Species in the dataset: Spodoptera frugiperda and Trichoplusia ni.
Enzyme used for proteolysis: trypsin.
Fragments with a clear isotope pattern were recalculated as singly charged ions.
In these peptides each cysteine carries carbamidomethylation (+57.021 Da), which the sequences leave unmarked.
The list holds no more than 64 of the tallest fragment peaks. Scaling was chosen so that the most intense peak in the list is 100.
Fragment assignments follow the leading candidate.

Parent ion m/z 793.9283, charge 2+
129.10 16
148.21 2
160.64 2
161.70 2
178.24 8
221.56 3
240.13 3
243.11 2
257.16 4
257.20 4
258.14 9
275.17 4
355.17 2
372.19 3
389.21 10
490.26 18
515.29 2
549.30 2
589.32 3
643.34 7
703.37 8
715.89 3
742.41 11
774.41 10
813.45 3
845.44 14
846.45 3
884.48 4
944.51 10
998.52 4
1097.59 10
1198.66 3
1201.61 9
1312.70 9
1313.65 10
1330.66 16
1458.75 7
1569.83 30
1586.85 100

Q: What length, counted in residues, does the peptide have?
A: The peptide is 14 residues long.

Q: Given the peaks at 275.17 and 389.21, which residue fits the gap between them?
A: The separation is 114.04, consistent with asparagine (N) at residue mass 114.04.

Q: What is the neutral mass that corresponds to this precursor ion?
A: The value is 1585.842 Da, the product of (m/z − 1.00728) and 2.

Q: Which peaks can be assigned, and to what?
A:
275.17  y2
389.21  y3
490.26  y4
589.32  y5
703.37  y6
774.41  y7
845.44  y8
944.51  y9
1201.61  y11
1330.66  y12
1458.75  y13
257.20  b2
515.29  b4
643.34  b5
742.41  b6
813.45  b7
884.48  b8
998.52  b9
1097.59  b10
549.30  b10^2
1198.66  b11
1312.70  b12
129.10  y1-18
257.16  y2-18
258.14  y2-17
372.19  y3-17
1313.65  y12-17
1586.85  p

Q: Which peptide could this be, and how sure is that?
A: KKEEQVAANVTNQK
Confidence in the match: almost certain
Close rivals: -

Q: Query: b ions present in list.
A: b2, b4, b5, b6, b7, b8, b9, b10, b11 and b12.

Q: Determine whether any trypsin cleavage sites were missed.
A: The chain stayed uncut after K1 and K2, which makes 2.

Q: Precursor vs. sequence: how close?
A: The m/z calculates to 793.9285, so the error is -0.2 ppm.

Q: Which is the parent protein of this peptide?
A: SERF-like protein (LOC113501643, A0A7E5WD22, Trichoplusia ni), residues 52 to 65.